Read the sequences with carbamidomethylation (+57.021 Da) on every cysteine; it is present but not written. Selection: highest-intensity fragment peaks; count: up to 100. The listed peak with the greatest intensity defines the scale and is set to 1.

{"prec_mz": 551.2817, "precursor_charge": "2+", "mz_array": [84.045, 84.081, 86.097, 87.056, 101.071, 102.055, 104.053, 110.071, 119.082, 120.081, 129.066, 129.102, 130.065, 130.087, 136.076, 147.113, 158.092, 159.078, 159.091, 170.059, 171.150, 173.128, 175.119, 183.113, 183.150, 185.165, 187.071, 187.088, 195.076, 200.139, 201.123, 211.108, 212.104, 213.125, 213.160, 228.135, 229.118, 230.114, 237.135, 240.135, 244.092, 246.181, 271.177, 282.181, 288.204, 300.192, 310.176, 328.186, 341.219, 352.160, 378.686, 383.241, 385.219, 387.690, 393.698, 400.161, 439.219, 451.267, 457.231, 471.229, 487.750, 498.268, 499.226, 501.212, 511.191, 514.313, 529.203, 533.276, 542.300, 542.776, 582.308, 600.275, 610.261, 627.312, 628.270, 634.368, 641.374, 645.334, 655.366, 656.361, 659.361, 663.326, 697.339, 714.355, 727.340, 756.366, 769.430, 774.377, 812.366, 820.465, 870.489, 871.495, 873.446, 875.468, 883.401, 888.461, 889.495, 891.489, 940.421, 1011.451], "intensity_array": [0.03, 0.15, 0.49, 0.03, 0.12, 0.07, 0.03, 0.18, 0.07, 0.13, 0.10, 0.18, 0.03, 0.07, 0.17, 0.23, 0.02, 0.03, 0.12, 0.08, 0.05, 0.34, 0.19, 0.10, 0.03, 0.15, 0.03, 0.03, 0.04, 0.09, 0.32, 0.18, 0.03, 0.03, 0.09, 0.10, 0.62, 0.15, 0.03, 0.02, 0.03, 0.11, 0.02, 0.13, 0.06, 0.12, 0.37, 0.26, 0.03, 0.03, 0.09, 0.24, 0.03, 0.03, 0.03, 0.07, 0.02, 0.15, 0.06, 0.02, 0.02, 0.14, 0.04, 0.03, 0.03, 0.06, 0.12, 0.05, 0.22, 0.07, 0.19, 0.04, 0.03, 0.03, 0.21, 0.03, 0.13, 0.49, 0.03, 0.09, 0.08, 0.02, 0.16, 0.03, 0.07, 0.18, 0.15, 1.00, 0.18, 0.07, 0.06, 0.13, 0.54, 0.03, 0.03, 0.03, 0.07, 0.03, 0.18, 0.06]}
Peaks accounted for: 147.113: y1 +K, 246.181: y2 +V, 383.241: y3 +H, 498.268: y4 +D, 645.334: y5 +F, 774.377: y6 +E, 387.690: y6(2+), 873.446: y7 +V, 487.750: y8(2+) +T, 229.118: b2 +(fo)-VT, 328.186: b3 +V, 457.231: b4 +E, 129.102: y1-18, 130.087: y1-17, 756.366: y6-18, 378.686: y6-18(2+), 211.108: b2-18, 310.176: b3-18, 439.219: b4-18, 201.123: a2, 300.192: a3, 237.135: int. HV, 352.160: int. DHV, 400.161: int. FDH, 499.226: int. FDHV, 529.203: int. EFDH, 84.045: imm E-18, 84.081: imm K-17, 102.055: imm E, 110.071: imm H, 120.081: imm F
Putative IDs:
- (fo)-VTVEFDHVK (confidence 0.85)
Modifications: formylation on the N-terminus
Calculated monoisotopic mass: 1100.5502 Da
Cleavages seen: 8 of 8
Precursor neutral mass: 1100.549 Da
Order not shown by the fragments: none

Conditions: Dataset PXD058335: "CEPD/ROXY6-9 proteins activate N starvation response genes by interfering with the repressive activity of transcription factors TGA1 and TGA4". Organism: Arabidopsis thaliana. Experimental condition: strain: Col-0; material: root; treatment: biotin 150 µM, 1 h; extract: streptavidin pull-down of biotinylated proteins. Enzymatic digestion was performed using trypsin. These spectra were measured on Q Exactive HF. Fragments with a clear isotope pattern were recalculated as singly charged ions.